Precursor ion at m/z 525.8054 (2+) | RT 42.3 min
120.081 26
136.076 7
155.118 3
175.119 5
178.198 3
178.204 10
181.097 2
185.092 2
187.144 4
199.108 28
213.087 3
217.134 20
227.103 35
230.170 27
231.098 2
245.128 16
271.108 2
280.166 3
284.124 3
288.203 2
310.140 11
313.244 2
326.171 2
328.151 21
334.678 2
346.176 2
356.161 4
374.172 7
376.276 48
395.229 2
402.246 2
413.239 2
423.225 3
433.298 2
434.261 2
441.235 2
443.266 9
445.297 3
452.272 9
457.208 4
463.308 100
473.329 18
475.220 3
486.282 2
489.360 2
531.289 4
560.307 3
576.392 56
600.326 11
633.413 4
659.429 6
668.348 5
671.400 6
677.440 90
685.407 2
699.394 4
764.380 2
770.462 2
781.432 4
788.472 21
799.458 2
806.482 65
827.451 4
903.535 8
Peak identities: {"y1 +K[TMT6plex]": 376.276, "y2 +S": 463.308, "y3 +L": 576.392, "y4 +T": 677.440, "y5 +E": 806.482, "y6 +P": 903.535, "y6 2+": 452.272, "b2 +FP": 245.128, "b3 +E": 374.172, "b4 +T": 475.220, "y2-H2O": 445.297, "y4-H2O": 659.429, "y5-H2O": 788.472, "y5-NH3 2+": 395.229, "y6-H2O 2+": 443.266, "b3-H2O": 356.161, "b4-H2O": 457.208, "a2": 217.134, "a3": 346.176, "PE-CO internal": 199.108, "ET-H2O internal": 213.087, "PE internal": 227.103, "ET internal": 231.098, "PET-H2O internal": 310.140, "PET internal": 328.151, "PETL internal": 441.235, "imm(F)": 120.081, "cleaved tag": 230.170}
What it could be: {"FPETLSK[TMT6plex]": "99%"}
PTMs: a TMT 6/10/11-plex tag on K7
Calculated mass: 1049.5960 Da
Explained intensity: 82%
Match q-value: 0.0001
Protein's organism: Mus musculus

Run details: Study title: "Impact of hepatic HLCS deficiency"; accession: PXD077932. Sample source (organism): Mus musculus. Conditions of this sample: run type: fraction series; material: liver; genotype: Hlcs floxed; time: 24 h fasted; tmt mix: eGFP-injected control and iCre-injected Hlcs liver knockout; fraction: 16. Enzyme used for proteolysis: trypsin. Spectra were recorded on Orbitrap Fusion Lumos using HCD fragmentation.